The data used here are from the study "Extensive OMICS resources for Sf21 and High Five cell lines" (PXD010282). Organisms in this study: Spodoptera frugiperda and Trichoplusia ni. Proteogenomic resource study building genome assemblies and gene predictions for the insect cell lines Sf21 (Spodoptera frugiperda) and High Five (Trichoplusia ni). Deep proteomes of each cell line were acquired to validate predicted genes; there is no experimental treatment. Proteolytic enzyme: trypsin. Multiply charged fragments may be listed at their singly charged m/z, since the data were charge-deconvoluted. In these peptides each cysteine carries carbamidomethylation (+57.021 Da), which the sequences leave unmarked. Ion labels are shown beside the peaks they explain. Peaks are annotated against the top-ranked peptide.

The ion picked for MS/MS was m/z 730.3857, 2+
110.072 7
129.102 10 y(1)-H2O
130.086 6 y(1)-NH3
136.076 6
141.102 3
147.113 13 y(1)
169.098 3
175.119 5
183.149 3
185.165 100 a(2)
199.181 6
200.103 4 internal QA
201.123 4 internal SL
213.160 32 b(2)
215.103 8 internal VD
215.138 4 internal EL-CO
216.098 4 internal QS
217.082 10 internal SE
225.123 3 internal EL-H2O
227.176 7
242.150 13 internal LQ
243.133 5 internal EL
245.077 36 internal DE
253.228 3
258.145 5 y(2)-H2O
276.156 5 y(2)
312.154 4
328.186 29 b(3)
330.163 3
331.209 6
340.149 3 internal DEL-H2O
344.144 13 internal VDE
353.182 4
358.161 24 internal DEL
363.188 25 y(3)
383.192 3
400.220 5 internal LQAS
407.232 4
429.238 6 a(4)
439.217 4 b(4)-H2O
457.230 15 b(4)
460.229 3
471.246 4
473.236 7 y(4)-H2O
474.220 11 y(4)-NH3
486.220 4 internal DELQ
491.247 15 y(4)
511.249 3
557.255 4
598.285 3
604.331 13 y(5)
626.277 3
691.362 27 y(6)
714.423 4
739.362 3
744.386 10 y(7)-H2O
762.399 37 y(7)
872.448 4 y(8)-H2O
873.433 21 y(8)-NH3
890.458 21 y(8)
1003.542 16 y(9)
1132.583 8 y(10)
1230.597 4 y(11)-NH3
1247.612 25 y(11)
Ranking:
1. LVDELQASLQSEK (99%)
Modified residues: none
Chemical formula: C62H106N16O24
Calculated mass: 1458.7566 Da
Share of listed intensity explained: 86%
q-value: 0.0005
Species: Spodoptera frugiperda
Neutral mass: 1458.757 Da